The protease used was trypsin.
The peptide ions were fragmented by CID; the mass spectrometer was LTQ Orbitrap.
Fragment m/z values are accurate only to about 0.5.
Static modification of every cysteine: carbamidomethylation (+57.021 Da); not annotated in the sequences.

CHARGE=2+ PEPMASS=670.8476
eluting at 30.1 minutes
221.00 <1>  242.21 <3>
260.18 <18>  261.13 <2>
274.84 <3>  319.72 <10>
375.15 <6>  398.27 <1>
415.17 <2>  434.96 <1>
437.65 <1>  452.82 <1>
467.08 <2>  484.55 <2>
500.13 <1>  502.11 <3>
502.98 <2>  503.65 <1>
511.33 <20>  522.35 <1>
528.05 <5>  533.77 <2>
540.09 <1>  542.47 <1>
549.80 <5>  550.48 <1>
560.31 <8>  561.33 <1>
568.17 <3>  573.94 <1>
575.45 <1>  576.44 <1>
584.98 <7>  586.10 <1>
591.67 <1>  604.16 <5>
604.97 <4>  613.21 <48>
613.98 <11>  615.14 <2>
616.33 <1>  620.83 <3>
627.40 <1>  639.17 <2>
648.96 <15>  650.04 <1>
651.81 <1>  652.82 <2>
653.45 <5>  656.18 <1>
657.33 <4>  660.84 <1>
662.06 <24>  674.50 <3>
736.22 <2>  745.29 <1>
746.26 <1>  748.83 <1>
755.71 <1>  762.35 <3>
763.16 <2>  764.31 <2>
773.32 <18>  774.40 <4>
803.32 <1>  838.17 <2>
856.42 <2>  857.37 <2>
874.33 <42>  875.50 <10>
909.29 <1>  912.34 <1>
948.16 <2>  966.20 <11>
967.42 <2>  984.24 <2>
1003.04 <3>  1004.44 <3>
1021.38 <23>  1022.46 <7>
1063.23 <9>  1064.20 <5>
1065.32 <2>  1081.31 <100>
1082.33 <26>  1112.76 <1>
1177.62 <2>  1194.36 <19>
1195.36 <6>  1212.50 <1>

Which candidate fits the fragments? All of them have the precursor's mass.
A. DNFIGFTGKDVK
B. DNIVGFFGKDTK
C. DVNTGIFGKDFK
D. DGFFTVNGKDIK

Answer: D (DGFFTVNGKDIK).

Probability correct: 0.99
Peak annotations:
m/z 260.18: y2
m/z 319.72: b3
m/z 375.15: y3
m/z 511.33: y9^2
m/z 560.31: y5
m/z 561.33: y5 iso1
m/z 568.17: b5
m/z 613.21: y11^2
m/z 639.17: a6
m/z 648.96: b6-H2O
m/z 650.04: b6-H2O iso1
m/z 657.33: y6-NH3
m/z 773.32: y7
m/z 774.40: y7 iso1
m/z 856.42: y8-H2O
m/z 874.33: y8
m/z 875.50: y8 iso1
m/z 948.16: b9-H2O
m/z 966.20: b9
m/z 1004.44: y9-NH3
m/z 1021.38: y9
m/z 1022.46: y9 iso1
m/z 1063.23: b10-H2O
m/z 1081.31: b10
m/z 1082.33: b10 iso1
m/z 1194.36: b11
m/z 1195.36: b11 iso1